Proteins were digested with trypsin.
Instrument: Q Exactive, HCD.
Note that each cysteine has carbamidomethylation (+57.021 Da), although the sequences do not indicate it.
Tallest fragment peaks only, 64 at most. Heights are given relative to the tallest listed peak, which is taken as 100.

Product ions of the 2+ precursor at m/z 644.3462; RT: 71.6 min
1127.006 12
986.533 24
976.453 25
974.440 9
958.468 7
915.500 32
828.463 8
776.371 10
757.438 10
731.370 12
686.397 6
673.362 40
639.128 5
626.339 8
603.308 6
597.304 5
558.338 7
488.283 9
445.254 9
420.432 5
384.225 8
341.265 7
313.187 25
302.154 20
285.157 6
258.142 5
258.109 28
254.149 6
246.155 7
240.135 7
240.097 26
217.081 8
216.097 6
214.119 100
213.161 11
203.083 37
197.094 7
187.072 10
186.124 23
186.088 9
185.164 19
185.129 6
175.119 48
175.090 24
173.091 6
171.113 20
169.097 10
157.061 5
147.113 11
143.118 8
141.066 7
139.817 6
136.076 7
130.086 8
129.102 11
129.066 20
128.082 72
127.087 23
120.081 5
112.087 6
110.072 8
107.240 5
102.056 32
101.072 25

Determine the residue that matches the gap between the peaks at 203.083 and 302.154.
The two peaks differ by 99.071; this matches valine (V), residue mass 99.068.

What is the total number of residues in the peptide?
It has 13 residues.

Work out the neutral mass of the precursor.
1286.678 Da; that is (m/z − 1.00728) times 2.

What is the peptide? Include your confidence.
AMVASAAQLAQAR
Conf.: very high
Alternative assignments: n/a

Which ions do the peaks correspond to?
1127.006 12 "?"
986.533 24 "y10"
976.453 25 "?"
974.440 9 "?"
958.468 7 "?"
915.500 32 "y9"
828.463 8 "y8"
776.371 10 "?"
757.438 10 "y7"
731.370 12 "?"
686.397 6 "y6"
673.362 40 "?"
639.128 5 "?"
626.339 8 "?"
603.308 6 "?"
597.304 5 "?"
558.338 7 "y5"
488.283 9 "?"
445.254 9 "y4"
420.432 5 "?"
384.225 8 "AAQL internal"
341.265 7 "?"
313.187 25 "AQL internal"
302.154 20 "b3"
285.157 6 "?"
258.142 5 "?"
258.109 28 "?"
254.149 6 "?"
246.155 7 "y2"
240.135 7 "?"
240.097 26 "?"
217.081 8 "?"
216.097 6 "?"
214.119 100 "?"
213.161 11 "?"
203.083 37 "b2"
197.094 7 "?"
187.072 10 "?"
186.124 23 "?"
186.088 9 "?"
185.164 19 "?"
185.129 6 "?"
175.119 48 "y1"
175.090 24 "a2"
173.091 6 "?"
171.113 20 "?"
169.097 10 "?"
157.061 5 "?"
147.113 11 "?"
143.118 8 "?"
141.066 7 "?"
139.817 6 "?"
136.076 7 "?"
130.086 8 "?"
129.102 11 "?"
129.066 20 "?"
128.082 72 "?"
127.087 23 "?"
120.081 5 "?"
112.087 6 "immonium R-NH3"
110.072 8 "?"
107.240 5 "?"
102.056 32 "?"
101.072 25 "immonium Q"

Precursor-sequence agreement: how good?
Theoretical m/z = 644.3455, thus error = +1.0 ppm.

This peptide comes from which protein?
NADH dehydrogenase [ubiquinone] 1 beta subcomplex subunit 7 (NDUFB7, A0A674HFI9), residues 38 to 50.